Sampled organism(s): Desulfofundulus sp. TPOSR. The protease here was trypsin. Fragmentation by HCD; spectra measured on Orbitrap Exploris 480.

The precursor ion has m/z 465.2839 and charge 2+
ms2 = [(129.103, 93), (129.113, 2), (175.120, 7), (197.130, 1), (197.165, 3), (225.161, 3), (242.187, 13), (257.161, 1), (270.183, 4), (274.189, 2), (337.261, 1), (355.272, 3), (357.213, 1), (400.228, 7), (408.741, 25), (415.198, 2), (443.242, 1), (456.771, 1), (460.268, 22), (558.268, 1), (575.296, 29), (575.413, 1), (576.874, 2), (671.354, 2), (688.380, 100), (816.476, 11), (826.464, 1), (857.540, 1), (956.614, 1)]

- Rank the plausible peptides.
  LKIDWVR, probability 0.99

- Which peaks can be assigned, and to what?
  y1 175.12, y2 274.19, y3 460.27, y4 575.30, y5 688.38, y6 816.48, y6^2 408.74, b2 242.19, b3 355.27, y2-NH3 257.16, y3-NH3 443.24, y4-NH3 558.27, y5-NH3 671.35, y6-NH3^2 400.23, b2-NH3 225.16, b3-H2O 337.26, precursor-NH3^2 456.77, internal-KID 357.21, internal-IDW 415.20, R immonium 129.11

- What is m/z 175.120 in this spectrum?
  The peak at m/z 175.120 is assigned to y1, which represents the last residue (R), charge 1+.